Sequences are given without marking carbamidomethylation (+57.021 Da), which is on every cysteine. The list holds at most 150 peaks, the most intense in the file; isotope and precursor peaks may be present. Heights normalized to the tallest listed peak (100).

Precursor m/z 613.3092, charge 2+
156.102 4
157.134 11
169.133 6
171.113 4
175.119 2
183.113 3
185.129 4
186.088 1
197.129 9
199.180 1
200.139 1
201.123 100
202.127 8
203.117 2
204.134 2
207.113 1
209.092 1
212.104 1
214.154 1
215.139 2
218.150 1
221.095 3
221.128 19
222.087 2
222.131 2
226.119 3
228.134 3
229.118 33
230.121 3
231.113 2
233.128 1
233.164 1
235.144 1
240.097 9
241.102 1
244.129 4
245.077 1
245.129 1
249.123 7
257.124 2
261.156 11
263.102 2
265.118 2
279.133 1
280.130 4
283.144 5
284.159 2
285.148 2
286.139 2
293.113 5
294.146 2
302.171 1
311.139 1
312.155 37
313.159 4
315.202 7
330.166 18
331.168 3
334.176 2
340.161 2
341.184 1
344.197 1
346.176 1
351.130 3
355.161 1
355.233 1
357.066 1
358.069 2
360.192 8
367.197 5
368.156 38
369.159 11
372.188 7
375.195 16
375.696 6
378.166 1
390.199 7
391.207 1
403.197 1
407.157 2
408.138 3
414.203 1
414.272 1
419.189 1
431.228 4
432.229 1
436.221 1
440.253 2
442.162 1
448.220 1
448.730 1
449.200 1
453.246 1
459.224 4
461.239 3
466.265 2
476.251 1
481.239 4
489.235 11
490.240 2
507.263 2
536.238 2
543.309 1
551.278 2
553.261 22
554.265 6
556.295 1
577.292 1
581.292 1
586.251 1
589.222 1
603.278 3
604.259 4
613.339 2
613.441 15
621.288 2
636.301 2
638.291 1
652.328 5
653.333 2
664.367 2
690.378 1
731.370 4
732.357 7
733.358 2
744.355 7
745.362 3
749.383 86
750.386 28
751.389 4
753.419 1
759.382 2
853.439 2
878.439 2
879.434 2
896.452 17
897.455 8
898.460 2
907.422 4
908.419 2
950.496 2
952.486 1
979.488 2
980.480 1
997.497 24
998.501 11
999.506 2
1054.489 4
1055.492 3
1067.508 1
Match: DITFPVYENK (prob. 99%)
Modified residues: none
Formula: C57H84N12O18
Theoretical neutral mass: 1224.6027 Da
Precursor mass error: +1.0 ppm
Matched intensity: 68%
Cleavages seen: 7 of 9
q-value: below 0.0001
Source protein: Phosphate import ATP-binding protein PstB (pstB, O67154)
Residues whose order the peaks leave open: D1-I2, N9-K10
Fragment assignments: int PV-CO = 169.13 | int PV = 197.13 | a2 = 201.12 | a2 iso1 = 202.13 | int IT = 215.14 | int TF-CO = 221.13 | int TF-CO iso1 = 222.13 | b2 = 229.12 | b2 iso1 = 230.12 | int TF-H2O = 231.11 | y2-NH3 = 244.13 | int FP = 245.13 | int TF = 249.12 | y2 = 261.16 | int YE-CO = 265.12 | int YE = 293.11 | a3 = 302.17 | b3-H2O = 312.16 | b3-H2O iso1 = 313.16 | b3 = 330.17 | b3 iso1 = 331.17 | int FPV = 344.20 | int TFP = 346.18 | int PVY = 360.19 | y3-H2O = 372.19 | y6++ = 375.20 | y6++ iso1 = 375.70 | y3 = 390.20 | int YEN = 407.16 | y7++ = 448.73 | b4-H2O = 459.22 | int PVYE = 489.24 | int PVYE iso1 = 490.24 | int FPVY = 507.26 | y4-NH3 = 536.24 | y4 = 553.26 | y4 iso1 = 554.27 | int PVYEN = 603.28 | y5 = 652.33 | y5 iso1 = 653.33 | y6-H2O = 731.37 | y6-NH3 = 732.36 | y6-NH3 iso1 = 733.36 | y6 = 749.38 | y6 iso1 = 750.39 | y6 iso2 = 751.39 | y7-H2O = 878.44 | y7 = 896.45 | y7 iso1 = 897.46 | y7 iso2 = 898.46 | y8-H2O = 979.49 | y8 = 997.50 | y8 iso1 = 998.50 | y8 iso2 = 999.51

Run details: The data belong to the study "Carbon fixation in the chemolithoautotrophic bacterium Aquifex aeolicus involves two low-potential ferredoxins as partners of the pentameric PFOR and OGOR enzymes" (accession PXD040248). Taxonomy: Aquifex aeolicus. Shotgun proteomic profiling of the chemolithoautotrophic hyperthermophile Aquifex aeolicus grown on hydrogen, thiosulfate and CO2, to check which carbon fixation enzymes (reverse TCA cycle, putative Wood-Ljungdahl-like pathway) are produced. These two runs are duplicate total-protein extracts prepared with the S-Trap method; there is no experimental contrast. The sample: strain: VF5; material: cells; medium: SME mineral medium with thiosulfate under H2/CO2; time: late exponential phase; extract: total protein extract (5% SDS), S-Trap digestion. Proteolysis: trypsin. How were the spectra acquired? On Q Exactive, using HCD.